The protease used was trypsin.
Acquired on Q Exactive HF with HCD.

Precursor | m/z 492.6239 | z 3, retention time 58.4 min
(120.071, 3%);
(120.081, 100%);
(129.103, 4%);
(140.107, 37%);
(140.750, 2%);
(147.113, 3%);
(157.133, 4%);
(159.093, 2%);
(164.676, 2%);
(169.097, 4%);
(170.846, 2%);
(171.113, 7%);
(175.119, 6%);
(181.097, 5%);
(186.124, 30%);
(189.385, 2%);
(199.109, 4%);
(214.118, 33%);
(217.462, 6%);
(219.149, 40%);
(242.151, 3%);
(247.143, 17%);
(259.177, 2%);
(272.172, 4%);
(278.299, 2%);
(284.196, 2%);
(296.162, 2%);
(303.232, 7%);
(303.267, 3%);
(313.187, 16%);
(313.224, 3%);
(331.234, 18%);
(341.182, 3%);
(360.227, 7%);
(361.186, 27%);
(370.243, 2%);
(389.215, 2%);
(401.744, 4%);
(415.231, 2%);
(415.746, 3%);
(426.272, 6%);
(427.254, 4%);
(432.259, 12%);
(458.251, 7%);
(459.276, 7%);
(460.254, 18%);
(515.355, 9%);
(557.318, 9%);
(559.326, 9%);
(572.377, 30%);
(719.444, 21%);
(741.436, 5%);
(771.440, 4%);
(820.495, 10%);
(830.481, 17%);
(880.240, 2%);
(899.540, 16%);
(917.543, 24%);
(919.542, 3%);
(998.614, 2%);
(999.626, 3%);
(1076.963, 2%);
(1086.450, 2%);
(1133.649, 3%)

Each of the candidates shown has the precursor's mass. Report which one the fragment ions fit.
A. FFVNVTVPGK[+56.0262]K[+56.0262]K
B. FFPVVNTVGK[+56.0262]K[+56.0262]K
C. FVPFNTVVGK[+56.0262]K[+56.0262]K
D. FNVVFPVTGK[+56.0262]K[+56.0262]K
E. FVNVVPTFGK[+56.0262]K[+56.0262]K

Option E, FVNVVPTFGK[+56.0262]K[+56.0262]K. The counts of b and y ions that match are 4 for A, 4 for B, 5 for C, 6 for D and 13 for E.

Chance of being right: 90%
Assigned peaks: 120.081: F immonium, 129.103: y1-H2O, 147.113: y1, 171.113: int PT-CO, 181.097: int PT-H2O, 186.124: int VN-CO, 199.109: int PT, 214.118: int VN, 219.149: a2, 242.151: int GK[+56.0262], 247.143: b2, 313.187: int VNV, 313.224: y2-H2O, 331.234: y2, 360.227: y5++, 361.186: b3, 389.215: int FGK[+56.0262], 401.744: y6-H2O++, 426.272: int GK[+56.0262]K[+56.0262], 432.259: a4, 459.276: y7++, 460.254: b4, 515.355: y3, 559.326: b5, 572.377: y4, 719.444: y5, 771.440: int PTFGK[+56.0262]K[+56.0262], 820.495: y6, 899.540: y7-H2O, 917.543: y7, 998.614: y8-H2O, 999.626: y8-H2O M+1